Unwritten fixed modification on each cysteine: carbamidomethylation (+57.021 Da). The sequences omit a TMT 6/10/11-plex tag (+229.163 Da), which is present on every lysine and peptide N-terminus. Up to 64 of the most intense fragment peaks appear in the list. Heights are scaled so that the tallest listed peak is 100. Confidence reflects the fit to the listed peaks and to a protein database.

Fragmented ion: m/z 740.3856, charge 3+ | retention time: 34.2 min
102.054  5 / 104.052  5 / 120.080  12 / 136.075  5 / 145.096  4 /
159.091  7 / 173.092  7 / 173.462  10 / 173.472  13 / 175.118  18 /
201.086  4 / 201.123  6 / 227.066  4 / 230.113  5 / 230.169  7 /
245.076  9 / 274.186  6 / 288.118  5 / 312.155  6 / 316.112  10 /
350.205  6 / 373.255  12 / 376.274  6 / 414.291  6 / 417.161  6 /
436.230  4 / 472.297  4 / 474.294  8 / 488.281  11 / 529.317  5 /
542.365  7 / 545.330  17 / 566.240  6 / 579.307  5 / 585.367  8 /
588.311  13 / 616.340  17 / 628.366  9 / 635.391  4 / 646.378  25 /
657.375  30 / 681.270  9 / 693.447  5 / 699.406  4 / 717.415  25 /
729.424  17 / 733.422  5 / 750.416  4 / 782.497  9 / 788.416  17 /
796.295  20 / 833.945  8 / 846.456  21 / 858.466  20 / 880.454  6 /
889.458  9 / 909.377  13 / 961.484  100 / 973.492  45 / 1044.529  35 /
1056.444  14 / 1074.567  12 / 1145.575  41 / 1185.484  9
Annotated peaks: 175.118 (y1+), 274.186 (y2+), 373.255 (y3+), 488.281 (y4+), 616.340 (y5+), 729.424 (y6+), 858.466 (y7+), 973.492 (y8+), 1044.529 (y9+), 1145.575 (y10+), 474.294 (b2+), 545.330 (b3+), 646.378 (b4+), 717.415 (b5+), 846.456 (b6+), 961.484 (b7+), 1074.567 (b8+), 628.366 (b4-H2O+), 699.406 (b5-H2O+), 145.096 (int. AT-CO), 173.092 (int. AT), 201.086 (int. AE), 227.066 (int. ED-H2O), 245.076 (int. ED), 288.118 (int. TAD), 316.112 (int. AED), 417.161 (int. TAED), 102.054 (Imm-E), 104.052 (Imm-M), 230.169 (whole tag)
Interpretation: MLATAEDITADELQDVVR, probability 0.99
PTMs: only the fixed ones
Formula: C91[13C]4H160N23[15N]O34S
Mass error: -0.2 ppm
Bond coverage: 16 of 17
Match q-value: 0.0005
From protein: Enoyl-CoA hydratase domain-containing protein 3, mitochondrial (CTHT_0055670, G0SC26)
Residues: 229-246
Measured neutral mass: 2218.135 Da
Stretches of unproven order: M1-L2

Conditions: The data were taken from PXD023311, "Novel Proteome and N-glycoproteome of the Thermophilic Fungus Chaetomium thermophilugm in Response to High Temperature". The analysed material came from Thermochaetoides thermophila. The sample: strain: CGMCC 3.17990; material: mycelium; medium: CCM medium; time: 3 days growth; temperature: 30, 50 and 55 °C mixed in one TMT set; fraction: 5. The digesting enzyme was trypsin. Peptides were fragmented with HCD and the spectra were recorded on Q Exactive Plus.